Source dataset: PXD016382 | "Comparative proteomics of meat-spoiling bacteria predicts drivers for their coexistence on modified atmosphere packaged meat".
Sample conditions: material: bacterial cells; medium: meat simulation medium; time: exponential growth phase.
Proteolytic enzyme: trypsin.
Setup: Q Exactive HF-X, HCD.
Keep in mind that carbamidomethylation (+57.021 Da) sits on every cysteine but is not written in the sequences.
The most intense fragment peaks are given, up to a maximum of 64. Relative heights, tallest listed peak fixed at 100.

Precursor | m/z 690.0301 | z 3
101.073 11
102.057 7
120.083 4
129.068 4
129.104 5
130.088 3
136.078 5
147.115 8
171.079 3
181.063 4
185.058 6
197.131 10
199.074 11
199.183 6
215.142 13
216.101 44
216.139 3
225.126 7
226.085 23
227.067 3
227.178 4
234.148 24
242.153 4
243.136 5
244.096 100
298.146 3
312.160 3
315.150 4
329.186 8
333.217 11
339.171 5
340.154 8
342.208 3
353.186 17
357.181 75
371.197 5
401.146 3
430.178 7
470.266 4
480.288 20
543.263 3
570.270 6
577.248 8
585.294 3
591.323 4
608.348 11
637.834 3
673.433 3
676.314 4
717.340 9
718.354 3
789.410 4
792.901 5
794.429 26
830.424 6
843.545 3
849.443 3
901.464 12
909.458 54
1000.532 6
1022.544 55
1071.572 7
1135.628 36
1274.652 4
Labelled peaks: 101.073 imm. Q; 102.057 a1+; 120.083 imm. F; 129.104 y1-H2O+; 130.088 y1-NH3+; 147.115 y1+; 215.142 a2+; 225.126 b2-H2O+; 243.136 b2+; 353.186 b3-H2O+; 371.197 b3+; 570.270 y5+; 717.340 y6+; 792.901 y15++; 830.424 y7+; 849.443 y16++; 901.464 y8+; 1000.532 y9+; 1071.572 y10+
Candidate peptides: {"ELQINNGDIAVALFGNHDK": "99%"}
Calculated mass: 2067.0385 Da
Matched intensity: 18%
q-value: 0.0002
Protein: PhoH-like protein (RAK27_04865, A0AAW9JN08)
Protein positions: 10-28
Protein's organism: Carnobacterium maltaromaticum
Measured neutral mass: 2067.068 Da
Order not shown by the fragments: E1-L2, N5-I9, G15-D18